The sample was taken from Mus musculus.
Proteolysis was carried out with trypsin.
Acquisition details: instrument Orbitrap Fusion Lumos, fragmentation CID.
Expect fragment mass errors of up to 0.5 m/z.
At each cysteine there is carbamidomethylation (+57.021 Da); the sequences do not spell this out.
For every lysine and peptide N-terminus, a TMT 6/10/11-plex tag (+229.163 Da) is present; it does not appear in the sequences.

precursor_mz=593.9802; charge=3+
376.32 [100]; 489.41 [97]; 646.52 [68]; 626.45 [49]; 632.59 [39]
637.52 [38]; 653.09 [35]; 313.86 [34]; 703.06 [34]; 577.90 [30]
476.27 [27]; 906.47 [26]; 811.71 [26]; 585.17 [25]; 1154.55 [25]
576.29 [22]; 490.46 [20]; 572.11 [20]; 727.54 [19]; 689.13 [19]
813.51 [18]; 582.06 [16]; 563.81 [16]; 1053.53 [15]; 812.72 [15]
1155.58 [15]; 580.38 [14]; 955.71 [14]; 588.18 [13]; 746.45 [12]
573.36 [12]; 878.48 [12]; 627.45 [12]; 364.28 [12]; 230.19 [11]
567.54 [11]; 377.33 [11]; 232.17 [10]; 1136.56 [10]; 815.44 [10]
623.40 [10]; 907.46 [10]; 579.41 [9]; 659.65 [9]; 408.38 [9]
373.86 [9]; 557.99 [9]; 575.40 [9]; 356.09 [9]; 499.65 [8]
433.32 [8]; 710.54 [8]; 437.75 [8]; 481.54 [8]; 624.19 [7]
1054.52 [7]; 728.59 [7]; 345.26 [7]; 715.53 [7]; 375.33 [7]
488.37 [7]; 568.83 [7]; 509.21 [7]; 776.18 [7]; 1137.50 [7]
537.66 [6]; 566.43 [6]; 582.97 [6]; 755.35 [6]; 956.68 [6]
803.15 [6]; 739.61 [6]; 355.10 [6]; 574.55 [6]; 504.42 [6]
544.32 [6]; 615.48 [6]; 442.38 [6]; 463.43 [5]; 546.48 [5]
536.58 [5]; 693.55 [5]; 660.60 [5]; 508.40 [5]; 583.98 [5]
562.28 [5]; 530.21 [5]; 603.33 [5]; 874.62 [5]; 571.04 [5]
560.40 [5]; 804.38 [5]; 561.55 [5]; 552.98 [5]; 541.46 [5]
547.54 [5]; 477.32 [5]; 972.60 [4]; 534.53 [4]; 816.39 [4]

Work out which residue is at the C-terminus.
Lysine [K].

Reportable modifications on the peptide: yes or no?
No modification to report.

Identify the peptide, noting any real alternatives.
MDVGGGCFTHIK
Estimated confidence: 99%
Other possibilities: -

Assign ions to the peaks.
y1 376.32
y2 489.41
b10++ 646.52
y3 626.45
b10-H2O++ 637.52
y10++ 653.09
y3++ 313.86
b11++ 703.06
b9++ 577.90
b2 476.27
b7 906.47
b9 1154.55
y2 isotope 490.46
y4 727.54
b8 1053.53
b9 isotope 1155.58
precursor-H2O+++ 588.18
b6 746.45
y3 isotope 627.45
y1 isotope 377.33
b9-H2O 1136.56
b7 isotope 907.46
b6++ 373.86
b8 isotope 1054.52
y4 isotope 728.59
b9-H2O isotope 1137.50
y7++ 546.48
y9++ 603.33
y5 874.62
b2 isotope 477.32

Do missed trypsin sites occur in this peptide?
There are none.

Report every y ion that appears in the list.
y1, y2, y3, y4, y5, y7, y9 and y10.

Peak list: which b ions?
b2, b6, b7, b8, b9, b10 and b11.

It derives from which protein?
Cystatin-A (Csta, P56567), residues 57 to 68.